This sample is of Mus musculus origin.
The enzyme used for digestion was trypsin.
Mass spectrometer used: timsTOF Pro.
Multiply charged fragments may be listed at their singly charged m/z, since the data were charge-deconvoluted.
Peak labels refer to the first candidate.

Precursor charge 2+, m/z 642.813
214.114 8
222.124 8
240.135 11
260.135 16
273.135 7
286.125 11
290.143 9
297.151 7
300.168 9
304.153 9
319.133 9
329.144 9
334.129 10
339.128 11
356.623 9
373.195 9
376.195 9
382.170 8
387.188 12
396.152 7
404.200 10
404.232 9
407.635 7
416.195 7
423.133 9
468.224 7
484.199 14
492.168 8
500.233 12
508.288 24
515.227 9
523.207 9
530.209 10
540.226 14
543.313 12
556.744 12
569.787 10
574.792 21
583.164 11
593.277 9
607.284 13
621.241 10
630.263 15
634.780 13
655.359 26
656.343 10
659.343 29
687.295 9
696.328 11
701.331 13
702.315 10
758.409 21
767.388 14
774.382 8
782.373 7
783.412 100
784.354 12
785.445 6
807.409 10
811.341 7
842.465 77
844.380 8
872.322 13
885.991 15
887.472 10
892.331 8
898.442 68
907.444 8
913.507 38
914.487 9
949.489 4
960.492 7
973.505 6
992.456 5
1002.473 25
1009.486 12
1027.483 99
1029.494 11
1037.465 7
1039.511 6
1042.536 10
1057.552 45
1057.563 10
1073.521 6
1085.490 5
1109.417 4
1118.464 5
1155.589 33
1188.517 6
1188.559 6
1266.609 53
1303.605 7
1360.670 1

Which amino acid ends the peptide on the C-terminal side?
The residue is arginine (R).

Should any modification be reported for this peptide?
Nope.

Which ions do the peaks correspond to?
- 240.135: b2-H2O
- 387.188: b3
- 404.232: y3-NH3
- 484.199: b4-H2O
- 508.288: y4
- 569.787: y10-NH3(2+)
- 630.263: b6
- 655.359: y5
- 783.412: y7
- 898.442: y8
- 1009.486: y9-H2O
- 1027.483: y9
- 1155.589: y10

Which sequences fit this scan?
1. EKEDGAFSFVR 99%

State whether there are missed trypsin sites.
missed=1; after K2.